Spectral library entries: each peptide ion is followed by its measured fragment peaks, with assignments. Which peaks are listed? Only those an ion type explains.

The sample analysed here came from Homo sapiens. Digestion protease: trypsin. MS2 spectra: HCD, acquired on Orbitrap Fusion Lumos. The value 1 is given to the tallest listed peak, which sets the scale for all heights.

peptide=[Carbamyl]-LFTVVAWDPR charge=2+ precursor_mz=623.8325
120.081 = 0.20 imm(F)
129.102 = 0.12 a1
157.097 = 0.07 b1
175.119 = 0.04 y1
255.145 = 0.04 y2-NH3
272.171 = 1.00 y2
304.165 = 0.10 b2
387.202 = 0.49 y3
405.213 = 0.09 b3
486.271 = 0.26 b4-H2O
504.281 = 0.08 b4
573.277 = 0.07 y4
603.349 = 0.06 b5
644.314 = 0.21 y5
743.382 = 0.51 y6
842.450 = 0.14 y7
943.498 = 0.19 y8
1090.564 = 0.08 y9
Assignment confidence: 0.90

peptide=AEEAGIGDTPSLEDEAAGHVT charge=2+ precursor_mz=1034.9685
173.092 = 0.09 a2
201.087 = 0.21 b2
258.108 = 0.06 int(EAG)
312.119 = 0.05 b3-H2O
330.129 = 0.23 b3
401.166 = 0.07 b4
413.214 = 0.08 y4
440.177 = 0.06 b5-H2O
458.188 = 0.28 b5
484.251 = 0.09 y5
543.277 = 0.18 a6
555.288 = 0.09 y6
571.271 = 0.13 b6
613.287 = 0.06 y12^2
684.330 = 0.10 y7
799.356 = 0.11 y8
826.356 = 0.06 b9-H2O
844.367 = 0.08 b9
928.399 = 0.13 y9
1041.483 = 0.08 y10
1128.514 = 0.08 y11
1207.556 = 0.15 y12-H2O
1225.567 = 0.99 y12
1326.614 = 0.34 y13
1441.640 = 0.18 y14
1480.651 = 0.13 y15-H2O
1498.662 = 1.00 y15
1611.745 = 0.11 y16
1668.766 = 0.19 y17
Assignment confidence: 0.99